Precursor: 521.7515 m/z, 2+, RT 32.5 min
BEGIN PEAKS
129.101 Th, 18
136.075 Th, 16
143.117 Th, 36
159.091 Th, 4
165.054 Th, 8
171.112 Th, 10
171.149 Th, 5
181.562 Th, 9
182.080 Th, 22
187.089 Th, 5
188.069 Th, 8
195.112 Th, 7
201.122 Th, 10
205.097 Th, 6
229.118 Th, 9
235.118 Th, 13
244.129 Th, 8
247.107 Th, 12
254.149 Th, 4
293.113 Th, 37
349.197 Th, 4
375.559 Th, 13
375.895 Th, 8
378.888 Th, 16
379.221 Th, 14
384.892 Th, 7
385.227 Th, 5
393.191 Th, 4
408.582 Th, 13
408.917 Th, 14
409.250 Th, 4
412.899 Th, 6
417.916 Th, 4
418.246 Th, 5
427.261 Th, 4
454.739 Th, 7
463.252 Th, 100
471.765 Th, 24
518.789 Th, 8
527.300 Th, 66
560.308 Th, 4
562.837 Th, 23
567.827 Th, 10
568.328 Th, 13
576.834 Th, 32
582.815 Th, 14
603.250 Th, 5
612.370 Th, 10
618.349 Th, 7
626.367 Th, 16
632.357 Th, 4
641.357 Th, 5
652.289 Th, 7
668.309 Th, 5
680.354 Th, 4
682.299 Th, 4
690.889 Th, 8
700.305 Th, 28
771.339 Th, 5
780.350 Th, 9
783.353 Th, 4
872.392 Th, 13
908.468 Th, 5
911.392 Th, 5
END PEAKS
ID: AVTAPHSSSW
Reliability: 90%
Modified residues: none | Theoretical neutral mass: 1041.4880 Da | Mass error: +0.5 ppm | Matched intensity: 14% | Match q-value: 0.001 | Protein match: Phosphatidylserine lipase ABHD16A (ABHD16A, O95870) | Peptide ends: one end was not made by the enzyme
Peaks accounted for: 143.117: a2; 700.305: y6; 872.392: y8; 171.112: b2; 205.097: y1; 603.250: y5; 771.339: y7; 682.299: y6-H2O; 159.091: immonium W; 254.149: b3-H2O

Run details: Organism: Homo sapiens. The sample was digested using chymotrypsin. Spectra were recorded on Orbitrap Eclipse using HCD fragmentation.